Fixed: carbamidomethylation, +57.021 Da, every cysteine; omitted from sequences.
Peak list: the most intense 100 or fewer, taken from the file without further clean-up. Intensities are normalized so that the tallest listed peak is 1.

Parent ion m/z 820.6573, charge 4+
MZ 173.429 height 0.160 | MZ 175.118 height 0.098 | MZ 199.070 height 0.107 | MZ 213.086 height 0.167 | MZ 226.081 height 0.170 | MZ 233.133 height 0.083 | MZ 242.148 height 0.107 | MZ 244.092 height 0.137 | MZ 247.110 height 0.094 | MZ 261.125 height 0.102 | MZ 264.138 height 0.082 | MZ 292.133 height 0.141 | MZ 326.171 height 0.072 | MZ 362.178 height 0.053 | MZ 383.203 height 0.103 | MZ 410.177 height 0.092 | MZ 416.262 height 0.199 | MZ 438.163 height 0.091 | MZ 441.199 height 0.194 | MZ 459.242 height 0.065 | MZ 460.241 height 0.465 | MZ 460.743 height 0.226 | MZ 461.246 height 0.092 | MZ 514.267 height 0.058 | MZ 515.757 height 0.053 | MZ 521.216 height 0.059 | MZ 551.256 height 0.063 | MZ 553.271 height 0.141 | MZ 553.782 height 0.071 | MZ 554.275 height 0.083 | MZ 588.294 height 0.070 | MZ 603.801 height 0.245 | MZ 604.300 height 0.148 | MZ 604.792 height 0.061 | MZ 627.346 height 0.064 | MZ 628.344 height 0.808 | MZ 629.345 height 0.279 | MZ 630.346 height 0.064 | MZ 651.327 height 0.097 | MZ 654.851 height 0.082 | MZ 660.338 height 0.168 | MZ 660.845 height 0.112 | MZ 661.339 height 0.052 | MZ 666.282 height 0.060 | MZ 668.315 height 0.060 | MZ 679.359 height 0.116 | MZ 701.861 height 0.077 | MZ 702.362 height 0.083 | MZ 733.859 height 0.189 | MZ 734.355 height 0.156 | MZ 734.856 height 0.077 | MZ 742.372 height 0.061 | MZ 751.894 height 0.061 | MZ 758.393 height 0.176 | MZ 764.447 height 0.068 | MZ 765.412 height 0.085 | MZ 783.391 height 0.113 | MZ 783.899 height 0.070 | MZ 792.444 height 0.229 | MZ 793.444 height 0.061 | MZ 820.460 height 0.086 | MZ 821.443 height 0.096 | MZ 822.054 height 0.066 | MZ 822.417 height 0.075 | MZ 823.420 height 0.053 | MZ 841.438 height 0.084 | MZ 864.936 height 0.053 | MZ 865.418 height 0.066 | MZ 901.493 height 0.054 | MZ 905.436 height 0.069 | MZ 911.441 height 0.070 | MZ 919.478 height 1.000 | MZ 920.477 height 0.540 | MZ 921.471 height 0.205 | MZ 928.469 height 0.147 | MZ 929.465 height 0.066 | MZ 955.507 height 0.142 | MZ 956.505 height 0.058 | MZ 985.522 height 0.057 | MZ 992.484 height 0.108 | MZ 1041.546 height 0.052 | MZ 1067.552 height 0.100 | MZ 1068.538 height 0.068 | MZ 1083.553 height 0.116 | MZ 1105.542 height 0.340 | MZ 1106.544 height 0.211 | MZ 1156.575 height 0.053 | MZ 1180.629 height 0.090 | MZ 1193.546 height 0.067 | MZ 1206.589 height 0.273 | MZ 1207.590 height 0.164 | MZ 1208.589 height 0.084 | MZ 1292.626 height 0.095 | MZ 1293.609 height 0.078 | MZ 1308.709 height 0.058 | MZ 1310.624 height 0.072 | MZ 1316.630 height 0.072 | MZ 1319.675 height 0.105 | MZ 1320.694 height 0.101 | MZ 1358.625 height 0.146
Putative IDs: {"ENPDLDLNKDGVIQYVM[+15.9949]LTGEPGHPDAVAR": "confident"}
Monoisotopic mass: 3278.5878 Da
Matched intensity: 68%
Cleavages seen: 14 of 29
Species: Fusobacterium nucleatum
Precursor neutral mass: 3278.600 Da
Marked peaks:
ion	m/z
y1	175.12
y4	416.26
y6	628.34
y7	765.41
y7 2+	383.20
y8	822.42
y9	919.48
y9 2+	460.24
y11	1105.54
y11 2+	553.27
y12	1206.59
y12 2+	603.80
y13	1319.68
y13 2+	660.34
y14 2+	733.86
y15 2+	783.39
y16 2+	864.94
b2	244.09
b12	1310.62
y5-NH3	514.27
y10-H2O 2+	515.76
y13-H2O 2+	651.33
y14-CH4SO 2+	701.86
b2-H2O	226.08
b4-H2O	438.16
b5-H2O	551.26
b6-H2O	666.28
b11-H2O	1193.55
b12-H2O	1292.63
b12-NH3	1293.61
int PD	213.09
int M[+15.9949]L-CO	233.13
int IQ	242.15
int VM[+15.9949]	247.11
int M[+15.9949]L	261.13
int PDL	326.17
int YVM[+15.9949]	410.18
int PDLD	441.20
int VM[+15.9949]LT	461.25
y9 2+ 13C	460.74
y12 2+ 13C	604.30
y6 13C	629.35
y6 13C2	630.35
y13 2+ 13C	660.85
y14-CH4SO 2+ 13C	702.36
y14 2+ 13C	734.36
y14 2+ 13C2	734.86
y15 2+ 13C	783.90
y8 13C	823.42
y9 13C	920.48
y11 13C	1106.54
y12 13C	1207.59
y12 13C2	1208.59

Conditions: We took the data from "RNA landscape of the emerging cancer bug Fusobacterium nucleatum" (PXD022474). In terms of species, the sample is from Fusobacterium nucleatum subsp. nucleatum ATCC 23726. Sample conditions: strain: ATCC 23726. The digestion used trypsin. For these measurements the instrument was Orbitrap Fusion and fragmentation was done by HCD.